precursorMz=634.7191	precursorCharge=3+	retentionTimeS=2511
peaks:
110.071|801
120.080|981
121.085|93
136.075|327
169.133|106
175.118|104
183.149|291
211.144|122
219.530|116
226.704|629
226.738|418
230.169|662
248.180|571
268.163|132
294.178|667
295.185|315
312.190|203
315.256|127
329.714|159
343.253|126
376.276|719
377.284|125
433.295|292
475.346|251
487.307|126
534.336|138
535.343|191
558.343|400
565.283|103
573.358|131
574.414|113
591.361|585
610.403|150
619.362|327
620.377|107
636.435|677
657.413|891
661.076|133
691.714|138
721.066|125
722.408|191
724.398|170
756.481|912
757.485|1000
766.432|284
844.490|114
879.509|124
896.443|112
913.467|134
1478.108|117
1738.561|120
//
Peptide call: (+229.16)-TGVAVVPITLMGTGK(+229.16)
Estimated probability: 0.99
PTMs: a TMT 6/10/11-plex tag on the N-terminus and a TMT 6/10/11-plex tag on K15
Precursor error: -3.7 ppm
Explained intensity: 40%
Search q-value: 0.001
Measured neutral mass: 1901.135 Da
Stretches of unproven order: T1-V3, P7-L10
Matched peaks: y1 at 376.276, y2 at 433.295, y3 at 534.336, y4 at 591.361, y5 at 722.408, b3 at 487.307, b4 at 558.343, b5 at 657.413, b6 at 756.481, y4-H2O at 573.358, internal PIT-H2O at 294.178, internal PIT at 312.190, tag ion at 230.169, internal PIT-H2O 13C at 295.185, y1 13C at 377.284

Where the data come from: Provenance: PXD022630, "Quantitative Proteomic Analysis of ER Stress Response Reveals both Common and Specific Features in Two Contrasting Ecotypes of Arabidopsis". Sampled organism(s): Arabidopsis thaliana. Digestion was done with trypsin. Fragment spectra were generated by HCD and measured on Q Exactive.